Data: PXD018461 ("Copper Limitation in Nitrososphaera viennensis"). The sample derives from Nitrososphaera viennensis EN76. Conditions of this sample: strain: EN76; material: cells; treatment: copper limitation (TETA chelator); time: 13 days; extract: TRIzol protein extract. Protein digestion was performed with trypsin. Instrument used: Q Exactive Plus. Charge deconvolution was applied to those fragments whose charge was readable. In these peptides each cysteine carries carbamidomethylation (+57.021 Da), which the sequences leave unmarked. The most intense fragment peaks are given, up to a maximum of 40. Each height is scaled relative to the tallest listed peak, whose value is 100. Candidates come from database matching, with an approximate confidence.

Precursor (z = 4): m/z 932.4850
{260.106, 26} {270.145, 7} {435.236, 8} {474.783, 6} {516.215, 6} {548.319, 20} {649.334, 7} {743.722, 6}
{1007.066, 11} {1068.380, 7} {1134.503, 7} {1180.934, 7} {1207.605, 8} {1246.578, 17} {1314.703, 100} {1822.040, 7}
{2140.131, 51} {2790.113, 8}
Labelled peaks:
| m/z | ion |
|---|---|
| 435.24 | y3 +YPR |
| 548.32 | y4 +L |
| 1314.70 | y11 |
| 2140.13 | y18 |
| 1246.58 | b11 |
| 270.15 | b3-H2O |
| 516.22 | b5-H2O |
Call: TSVDMYHEGLINKVEALQRIDPEGLEQILYPR, 60%